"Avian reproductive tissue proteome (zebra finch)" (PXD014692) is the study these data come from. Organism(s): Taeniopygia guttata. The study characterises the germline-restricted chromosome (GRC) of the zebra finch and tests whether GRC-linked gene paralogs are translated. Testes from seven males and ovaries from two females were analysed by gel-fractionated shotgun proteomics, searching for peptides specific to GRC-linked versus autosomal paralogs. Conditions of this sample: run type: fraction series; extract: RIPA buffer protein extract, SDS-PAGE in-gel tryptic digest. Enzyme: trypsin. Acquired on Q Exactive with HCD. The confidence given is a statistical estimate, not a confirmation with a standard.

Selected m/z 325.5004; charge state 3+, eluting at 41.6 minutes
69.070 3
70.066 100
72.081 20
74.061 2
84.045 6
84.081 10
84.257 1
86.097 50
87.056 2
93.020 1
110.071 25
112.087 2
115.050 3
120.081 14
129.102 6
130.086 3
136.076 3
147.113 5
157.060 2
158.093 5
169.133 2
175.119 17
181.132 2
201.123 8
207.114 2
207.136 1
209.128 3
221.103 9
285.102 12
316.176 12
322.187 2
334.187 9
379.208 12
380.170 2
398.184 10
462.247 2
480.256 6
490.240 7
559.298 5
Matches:
1. HM[Oxidation]LPTGFR 0.99
PTMs: oxidation on M2
Theoretical neutral mass: 973.4804 Da
Mass error: -1.0 ppm
Explained intensity: 73%
Measured neutral mass: 973.479 Da
Order not fixed by the main ion series: H1-M2
Ion assignments: immonium P (70.066), immonium T (74.061), immonium L/I (86.097), immonium H (110.071), immonium R-NH3 (112.087), immonium F (120.081), y1-NH3 (158.093), y1 (175.119), b2-CH4SO (221.103), b2 (285.102), y2 (322.187), b3-CH4SO (334.187), y3 (379.208), b3 (398.184), y4-H2O (462.247), y4 (480.256), y5-H2O (559.298)